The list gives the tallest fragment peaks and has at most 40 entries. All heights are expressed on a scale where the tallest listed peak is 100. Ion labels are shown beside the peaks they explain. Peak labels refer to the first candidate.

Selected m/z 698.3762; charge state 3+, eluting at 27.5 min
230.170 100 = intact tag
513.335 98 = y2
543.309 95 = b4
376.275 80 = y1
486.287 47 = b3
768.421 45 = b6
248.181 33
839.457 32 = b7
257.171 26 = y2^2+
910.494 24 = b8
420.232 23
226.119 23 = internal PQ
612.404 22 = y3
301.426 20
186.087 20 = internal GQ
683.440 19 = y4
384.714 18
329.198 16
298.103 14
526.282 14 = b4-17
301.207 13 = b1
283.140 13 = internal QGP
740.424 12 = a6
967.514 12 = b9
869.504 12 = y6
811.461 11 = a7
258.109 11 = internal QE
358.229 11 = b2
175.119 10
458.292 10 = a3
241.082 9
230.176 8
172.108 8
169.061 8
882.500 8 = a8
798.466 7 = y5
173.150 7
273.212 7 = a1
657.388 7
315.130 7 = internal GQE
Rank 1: (tmt)-AGQGPQAAGQEADAVHK(tmt), confident, 99%
Modified residues: a TMT 6/10/11-plex tag on the N-terminus and a TMT 6/10/11-plex tag on K17
Molecular formula: C83[13C]8H147N25[15N]2O29
Theoretical neutral mass: 2092.1067 Da
Mass error: +0.0 ppm
Backbone bonds with an ion: 14 of 16
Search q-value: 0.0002
Protein: Nephrocystin-4 (Nphp4, P59240)
Residues: 896-912
Protein's organism: Mus musculus
Observed mass: 2092.107 Da
Order not fixed by the main ion series: P5-Q6, Q10-E11

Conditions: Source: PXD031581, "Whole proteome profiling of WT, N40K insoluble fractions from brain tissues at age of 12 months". This sample is of Mus musculus origin. Experimental condition: run type: fraction series; material: hippocampus; time: 12 months of age; extract: RIPA-insoluble fraction (8 M urea, 2% SDS); tmt mix: wild type and N40K transgenic; fraction: 28. The peptides come from proteins digested with trypsin. Fragmentation was carried out by HCD, with Q Exactive HF as the instrument.